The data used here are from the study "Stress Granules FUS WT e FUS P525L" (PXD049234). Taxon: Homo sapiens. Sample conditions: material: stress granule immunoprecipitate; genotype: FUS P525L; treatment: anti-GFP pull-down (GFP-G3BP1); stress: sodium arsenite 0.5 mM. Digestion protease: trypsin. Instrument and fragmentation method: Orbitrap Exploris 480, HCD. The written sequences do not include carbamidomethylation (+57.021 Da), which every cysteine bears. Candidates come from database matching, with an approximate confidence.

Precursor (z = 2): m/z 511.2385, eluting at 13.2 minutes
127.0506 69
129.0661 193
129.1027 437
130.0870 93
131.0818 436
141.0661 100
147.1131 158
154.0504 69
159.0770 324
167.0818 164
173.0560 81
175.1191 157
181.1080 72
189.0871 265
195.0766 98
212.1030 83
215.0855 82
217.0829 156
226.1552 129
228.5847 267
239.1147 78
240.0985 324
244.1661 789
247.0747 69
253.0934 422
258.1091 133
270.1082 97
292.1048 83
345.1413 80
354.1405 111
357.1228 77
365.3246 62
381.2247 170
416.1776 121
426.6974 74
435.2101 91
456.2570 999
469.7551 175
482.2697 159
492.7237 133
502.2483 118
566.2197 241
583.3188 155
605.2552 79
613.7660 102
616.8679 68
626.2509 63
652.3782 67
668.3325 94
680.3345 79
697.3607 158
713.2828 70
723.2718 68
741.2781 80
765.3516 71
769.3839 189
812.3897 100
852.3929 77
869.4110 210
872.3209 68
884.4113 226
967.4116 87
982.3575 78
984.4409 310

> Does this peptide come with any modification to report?
No, none.

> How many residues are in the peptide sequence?
It contains 9 residues.

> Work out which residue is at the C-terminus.
Arginine (R).

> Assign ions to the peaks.
y1 +R = 175.1191, y4 +PSP = 456.2570, y6 +PD = 668.3325, y7 +T = 769.3839, y8 +D = 884.4113, b2 +HD = 253.0934, b3 +T = 354.1405, b5 +PD = 566.2197

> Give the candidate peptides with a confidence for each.
HDTPDPSPR
P(correct): 99%

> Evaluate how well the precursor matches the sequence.
Error in ppm: 0.0 (calculated m/z 511.2385).

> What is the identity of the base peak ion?
m/z 456.2570: y4, the last 4 residues (PSPR), charge 1+.

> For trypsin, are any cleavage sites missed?
No missed cleavages.